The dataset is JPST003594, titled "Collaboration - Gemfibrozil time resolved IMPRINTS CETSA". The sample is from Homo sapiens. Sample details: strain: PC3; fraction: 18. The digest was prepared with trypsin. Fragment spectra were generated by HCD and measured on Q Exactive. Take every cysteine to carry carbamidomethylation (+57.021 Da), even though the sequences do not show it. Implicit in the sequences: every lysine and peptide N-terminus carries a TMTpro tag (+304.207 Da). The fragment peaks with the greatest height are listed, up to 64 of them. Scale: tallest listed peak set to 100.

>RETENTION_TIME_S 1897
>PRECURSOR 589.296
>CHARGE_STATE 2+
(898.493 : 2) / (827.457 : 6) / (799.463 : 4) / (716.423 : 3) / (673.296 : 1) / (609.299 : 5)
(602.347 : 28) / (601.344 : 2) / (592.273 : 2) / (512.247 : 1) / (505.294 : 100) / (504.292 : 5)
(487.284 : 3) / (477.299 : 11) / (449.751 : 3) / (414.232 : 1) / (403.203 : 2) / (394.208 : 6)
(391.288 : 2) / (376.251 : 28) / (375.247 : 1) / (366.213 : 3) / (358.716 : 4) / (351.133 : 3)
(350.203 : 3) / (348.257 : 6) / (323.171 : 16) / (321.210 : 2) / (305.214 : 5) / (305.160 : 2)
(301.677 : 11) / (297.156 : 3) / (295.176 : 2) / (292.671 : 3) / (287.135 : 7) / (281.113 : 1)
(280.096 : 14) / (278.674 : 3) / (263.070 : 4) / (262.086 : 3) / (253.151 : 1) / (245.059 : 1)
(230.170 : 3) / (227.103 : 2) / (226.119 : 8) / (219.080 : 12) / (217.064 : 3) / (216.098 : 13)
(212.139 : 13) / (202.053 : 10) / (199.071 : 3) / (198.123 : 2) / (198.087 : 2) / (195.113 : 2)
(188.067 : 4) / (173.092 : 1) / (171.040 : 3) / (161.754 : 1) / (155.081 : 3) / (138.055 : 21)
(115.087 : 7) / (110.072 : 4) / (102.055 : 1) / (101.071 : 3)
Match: AEPPQAM(+15.99)N
Chance of being right: 99%
Molecular formula: C43[13C]7H81N11[15N]2O17S; Theoretical neutral mass: 1176.5770 Da; Cleavages seen: 5 of 7; Protein's organism: Homo sapiens; Neutral mass: 1176.577 Da
Peak identities: imm(Q) (101.07), imm(E) (102.06), internal PP (195.11), internal PQ-CO (198.12), y2-CH4SO (216.10), internal AM(+15.99) (219.08), internal PQ (226.12), internal EP (227.10), y2-H2O (262.09), y2-NH3 (263.07), y2 (280.10), y3-CH4SO (287.14), internal PQA (297.16), tag ion (305.21), internal PPQ (323.17), a1 (348.26), y3 (351.13), b1 (376.25), internal PPQA (394.21), a2 (477.30), b2-H2O (487.28), b2 (505.29), y5-CH4SO (512.25), b3 (602.35), y6-CH4SO (609.30), y6 (673.30), a5 (799.46), b5 (827.46), b6 (898.49)